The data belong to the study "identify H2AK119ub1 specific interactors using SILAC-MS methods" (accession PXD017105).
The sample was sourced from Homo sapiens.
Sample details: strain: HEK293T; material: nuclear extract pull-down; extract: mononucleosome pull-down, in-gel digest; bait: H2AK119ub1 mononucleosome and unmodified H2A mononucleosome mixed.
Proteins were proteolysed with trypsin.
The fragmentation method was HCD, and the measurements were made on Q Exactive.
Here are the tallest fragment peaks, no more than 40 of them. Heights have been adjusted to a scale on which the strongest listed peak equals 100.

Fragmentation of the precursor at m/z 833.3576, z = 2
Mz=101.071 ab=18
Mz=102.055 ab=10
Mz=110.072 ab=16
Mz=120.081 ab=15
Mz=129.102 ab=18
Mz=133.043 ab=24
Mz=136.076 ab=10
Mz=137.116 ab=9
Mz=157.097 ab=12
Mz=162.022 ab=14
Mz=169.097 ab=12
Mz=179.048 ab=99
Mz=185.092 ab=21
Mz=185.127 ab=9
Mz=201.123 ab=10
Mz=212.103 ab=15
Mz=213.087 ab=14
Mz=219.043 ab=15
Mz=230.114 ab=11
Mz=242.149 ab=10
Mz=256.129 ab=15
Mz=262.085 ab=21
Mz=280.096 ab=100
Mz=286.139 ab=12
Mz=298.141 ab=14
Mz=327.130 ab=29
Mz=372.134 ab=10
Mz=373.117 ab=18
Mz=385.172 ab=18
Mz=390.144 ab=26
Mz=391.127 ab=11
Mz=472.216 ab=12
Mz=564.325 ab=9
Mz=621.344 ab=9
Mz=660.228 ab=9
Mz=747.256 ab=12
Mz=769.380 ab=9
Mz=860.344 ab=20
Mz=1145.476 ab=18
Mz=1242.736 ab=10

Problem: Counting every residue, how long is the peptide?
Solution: Peptide length = 15 residues.

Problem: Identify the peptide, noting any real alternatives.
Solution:
#1 SPAESC(cam)DLLGDIQTC(cam) (secure)

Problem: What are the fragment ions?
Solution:
| m/z | ion |
|---|---|
| 101.071 | immonium Q |
| 102.055 | immonium E |
| 133.043 | immonium C(cam) |
| 157.097 | a2 |
| 169.097 | PA internal |
| 179.048 | y1 |
| 185.092 | b2 |
| 212.103 | QT-18 internal |
| 230.114 | QT internal |
| 242.149 | IQ internal |
| 256.129 | b3 |
| 262.085 | y2-18 |
| 280.096 | y2 |
| 286.139 | LGD internal |
| 298.141 | PAE internal |
| 385.172 | b4 |
| 390.144 | y3-18 |
| 391.127 | y3-17 |
| 660.228 | PAESC(cam)D internal |
| 747.256 | b7 |
| 860.344 | b8 |
| 1145.476 | b11 |